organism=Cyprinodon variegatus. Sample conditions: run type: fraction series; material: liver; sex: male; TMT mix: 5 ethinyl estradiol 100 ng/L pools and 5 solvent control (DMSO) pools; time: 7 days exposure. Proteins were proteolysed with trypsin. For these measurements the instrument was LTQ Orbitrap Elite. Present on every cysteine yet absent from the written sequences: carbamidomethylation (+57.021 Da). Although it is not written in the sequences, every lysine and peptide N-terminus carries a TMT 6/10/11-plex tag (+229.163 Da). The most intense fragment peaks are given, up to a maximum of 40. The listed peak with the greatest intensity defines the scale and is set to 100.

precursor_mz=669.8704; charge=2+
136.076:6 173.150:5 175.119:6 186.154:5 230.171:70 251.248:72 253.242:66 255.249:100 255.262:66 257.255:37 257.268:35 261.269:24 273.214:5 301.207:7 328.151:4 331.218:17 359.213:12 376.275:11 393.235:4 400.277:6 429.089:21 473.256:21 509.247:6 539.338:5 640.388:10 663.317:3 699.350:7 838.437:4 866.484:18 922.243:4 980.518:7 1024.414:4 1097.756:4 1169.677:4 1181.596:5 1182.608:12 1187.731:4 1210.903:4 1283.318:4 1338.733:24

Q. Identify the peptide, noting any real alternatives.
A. ENPETYK
Posterior probability: 95%

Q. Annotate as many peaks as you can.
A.
- y1, 376.28
- y2, 539.34
- y3, 640.39
- y5, 866.48
- y6, 980.52
- b1, 359.21
- b2, 473.26
- b4, 699.35
- a1, 331.22
- p, 1338.73
- Imm-Y, 136.08
- cleaved tag, 230.17

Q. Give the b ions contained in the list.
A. b1, b2 and b4.

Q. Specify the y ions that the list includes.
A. y1, y2, y3, y5 and y6.

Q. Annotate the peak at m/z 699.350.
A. Ion: b4. m/z: 699.350. Corresponds to the first 4 residues (ENPE), charge 1+.